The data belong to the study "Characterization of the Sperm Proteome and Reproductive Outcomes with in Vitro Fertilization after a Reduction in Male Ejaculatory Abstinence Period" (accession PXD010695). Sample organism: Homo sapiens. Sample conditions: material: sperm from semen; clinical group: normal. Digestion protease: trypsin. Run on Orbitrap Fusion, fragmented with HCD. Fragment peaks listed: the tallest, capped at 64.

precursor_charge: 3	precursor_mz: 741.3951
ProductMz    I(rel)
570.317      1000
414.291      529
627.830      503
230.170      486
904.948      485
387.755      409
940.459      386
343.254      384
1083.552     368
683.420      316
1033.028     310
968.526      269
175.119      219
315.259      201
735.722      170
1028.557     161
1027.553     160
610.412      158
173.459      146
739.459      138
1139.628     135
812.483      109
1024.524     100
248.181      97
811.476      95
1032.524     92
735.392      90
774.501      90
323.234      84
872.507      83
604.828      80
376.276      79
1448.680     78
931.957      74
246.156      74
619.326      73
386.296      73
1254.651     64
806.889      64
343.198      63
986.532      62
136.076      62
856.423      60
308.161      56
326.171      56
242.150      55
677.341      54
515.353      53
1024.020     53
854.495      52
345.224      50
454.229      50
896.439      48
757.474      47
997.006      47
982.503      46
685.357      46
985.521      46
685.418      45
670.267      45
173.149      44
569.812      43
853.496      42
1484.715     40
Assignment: (tmt)-IAPVENDN(deam)SYDELK(tmt)R
Confidence: near certain, 99%
PTMs: a TMT 6/10/11-plex tag on the N-terminus, deamidation on N8 and a TMT 6/10/11-plex tag on K14
Theoretical neutral mass: 2221.1632 Da
Bond coverage: 11 of 14
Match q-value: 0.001
Protein: Proteasome activator complex subunit 4 (PSME4, Q14997)
Location: 1606-1620
Precursor neutral mass: 2221.163 Da
Order not shown by the fragments: S9-D11, L13-K14
Fragment ions: 136.08 -> Imm-Y; 175.12 -> y1; 230.17 -> tag ion; 308.16 -> int. PVE-H2O; 315.26 -> a1; 323.23 -> y3++; 326.17 -> int. PVE; 343.25 -> b1; 386.30 -> a2; 387.76 -> y4++; 414.29 -> b2; 515.35 -> y2-NH3; 570.32 -> y7++; 610.41 -> b4; 627.83 -> y8++; 670.27 -> int. PVENDN(deam); 735.39 -> prec-H2O+++; 735.72 -> prec-NH3+++; 739.46 -> b5; 757.47 -> y4-NH3; 774.50 -> y4; 806.89 -> y11++; 853.50 -> b6; 856.42 -> y12++; 872.51 -> y5-NH3; 896.44 -> y13-NH3++; 904.95 -> y13++; 931.96 -> y14-NH3++; 940.46 -> y14++; 968.53 -> b7; 1024.52 -> b14++; 1083.55 -> b8; 1139.63 -> y7; 1254.65 -> y8; 1448.68 -> b11